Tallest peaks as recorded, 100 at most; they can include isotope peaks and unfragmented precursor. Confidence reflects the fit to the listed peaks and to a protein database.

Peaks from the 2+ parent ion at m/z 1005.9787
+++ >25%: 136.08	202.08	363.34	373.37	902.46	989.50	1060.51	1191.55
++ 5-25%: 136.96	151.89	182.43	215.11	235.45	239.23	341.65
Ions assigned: 136.08 = imm. Y; 202.08 = b2; 902.46 = y8; 989.50 = y9; 1191.55 = y11
Candidate peptides:
- SNYDLNLMASPGDEMLIK, low, 60%
Observed mass: 2009.943 Da

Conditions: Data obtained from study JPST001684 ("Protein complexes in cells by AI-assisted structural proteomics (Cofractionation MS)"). The biological source of the sample is Bacillus subtilis subsp. subtilis str. 168. Proteins were digested with trypsin. The peptides were measured on Q Exactive.